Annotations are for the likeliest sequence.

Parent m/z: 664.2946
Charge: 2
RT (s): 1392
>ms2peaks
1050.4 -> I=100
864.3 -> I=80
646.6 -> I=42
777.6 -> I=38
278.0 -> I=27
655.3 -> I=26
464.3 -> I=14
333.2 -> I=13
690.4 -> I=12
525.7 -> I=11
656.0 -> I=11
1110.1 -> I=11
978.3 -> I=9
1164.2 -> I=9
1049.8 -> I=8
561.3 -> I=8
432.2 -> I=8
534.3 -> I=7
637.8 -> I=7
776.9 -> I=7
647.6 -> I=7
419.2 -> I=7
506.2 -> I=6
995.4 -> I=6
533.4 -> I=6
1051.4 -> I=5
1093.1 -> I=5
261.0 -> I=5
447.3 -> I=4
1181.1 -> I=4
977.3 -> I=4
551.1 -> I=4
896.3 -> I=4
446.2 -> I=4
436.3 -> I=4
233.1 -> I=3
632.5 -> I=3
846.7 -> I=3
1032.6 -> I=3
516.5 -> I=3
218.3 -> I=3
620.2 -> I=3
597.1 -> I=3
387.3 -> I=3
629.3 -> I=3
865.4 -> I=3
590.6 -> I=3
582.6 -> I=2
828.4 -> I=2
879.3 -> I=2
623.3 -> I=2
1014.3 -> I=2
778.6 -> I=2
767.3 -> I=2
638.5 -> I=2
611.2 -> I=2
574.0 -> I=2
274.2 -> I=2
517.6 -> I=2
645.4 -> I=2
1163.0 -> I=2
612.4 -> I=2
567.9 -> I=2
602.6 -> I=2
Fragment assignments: 1050.4 -> y(9)+; 864.3 -> y(8)+; 777.6 -> y(7)+; 278.0 -> b(2)+; 655.3 -> p-H2O++; 464.3 -> b(3)+; 333.2 -> y(3)+; 690.4 -> y(6)+; 525.7 -> y(9)++; 1110.1 -> b(9)+; 978.3 -> b(8)-NH3+; 1164.2 -> y(10)+ or b(10)-NH3+; 561.3 -> y(5)+; 432.2 -> y(4)+; 534.3 -> b(4)-NH3+; 995.4 -> b(8)+; 1051.4 -> y(9)+ isotope; 261.0 -> b(2)-NH3+; 447.3 -> b(3)-NH3+; 977.3 -> b(8)-H2O+; 551.1 -> b(4)+; 896.3 -> b(7)+; 446.2 -> b(3)-H2O+; 436.3 -> a(3)+; 1032.6 -> y(9)-H2O+; 218.3 -> y(2)+; 620.2 -> b(5)-H2O+; 865.4 -> y(8)+ isotope; 879.3 -> b(7)-NH3+; 778.6 -> y(7)+ isotope; 767.3 -> b(6)+
Proposed peptide: YNWSSEEVDAK (very strong, 99%)
PTMs: none; Calculated mass: 1326.5728 Da; Source protein: Glutamate dehydrogenase (gdh, A0A136WBS5); Position in protein: 391-401; Precursor neutral mass: 1326.575 Da

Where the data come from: Organisms in this study: Acetobacterium wieringae and Anaerotignum neopropionicum DSM 3847. Recorded for this sample: strain: Acetobacterium wieringae strain JM + Anaerotignum neopropionicum DSM 3847; material: cell pellet; treatment: carbon monoxide with 20 mM acetate; medium: basal medium with 1 mM formate, 0.1 g/L yeast extract, 20 mM acetate, CO/N2/CO2 (50:30:20) headspace; time: day 15; extract: SDS lysate, in-gel trypsin digest; fraction: gel slice 2. The protease here was trypsin. MS2 spectra: CID, acquired on LTQ Orbitrap. MS2 resolution: low (0.5 m/z tolerance).